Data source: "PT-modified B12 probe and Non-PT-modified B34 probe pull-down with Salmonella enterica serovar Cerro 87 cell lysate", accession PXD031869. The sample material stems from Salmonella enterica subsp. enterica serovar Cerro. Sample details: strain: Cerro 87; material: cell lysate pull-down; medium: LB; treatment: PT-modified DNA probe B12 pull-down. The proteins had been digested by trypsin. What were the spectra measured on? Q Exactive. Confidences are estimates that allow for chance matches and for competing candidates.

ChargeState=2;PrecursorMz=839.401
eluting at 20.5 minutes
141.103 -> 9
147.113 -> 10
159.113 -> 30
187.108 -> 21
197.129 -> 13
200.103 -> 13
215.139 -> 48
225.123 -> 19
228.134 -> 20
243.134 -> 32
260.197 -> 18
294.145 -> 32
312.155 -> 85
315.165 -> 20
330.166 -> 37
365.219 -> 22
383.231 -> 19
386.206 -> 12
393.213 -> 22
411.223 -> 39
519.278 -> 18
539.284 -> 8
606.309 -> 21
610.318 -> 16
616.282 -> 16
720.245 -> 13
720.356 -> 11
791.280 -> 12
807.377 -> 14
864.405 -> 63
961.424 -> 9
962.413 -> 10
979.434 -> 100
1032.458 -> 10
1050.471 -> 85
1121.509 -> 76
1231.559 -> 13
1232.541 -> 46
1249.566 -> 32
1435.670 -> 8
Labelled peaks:
y1 +K: 147.113
y2 +L: 260.197
y5 +GSD: 519.278
y6 +S: 606.309
y7 +N: 720.356
y8 +S: 807.377
y9 +G: 864.405
y10 +N(+0.98): 979.434
y11 +A: 1050.471
y12 +A: 1121.509
y13 +Q: 1249.566
y15 +SV: 1435.670
b2 +EL: 243.134
b3 +S: 330.166
y10-H2O: 961.424
y10-NH3: 962.413
y11-H2O: 1032.458
y13-H2O: 1231.559
y13-NH3: 1232.541
y13-H2O^2+: 616.282
b2-H2O: 225.123
b3-H2O: 312.155
b4-H2O: 411.223
b5-H2O: 539.284
b6-H2O: 610.318
a2: 215.139
int(SV-CO): 159.113
int(SV): 187.108
int(QA): 200.103
int(VQ): 228.134
int(SVQ): 315.165
int(SVQA): 386.206
Suggested sequence: ELSVQAAN(+0.98)GSNSGSDLK, 99%
PTMs: deamidation on N8 | Elemental formula: C67H112N20O30 | Calculated mass: 1676.7853 Da | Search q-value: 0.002 | Precursor neutral mass: 1676.787 Da | Stretches of unproven order: E1-L2, G13-D15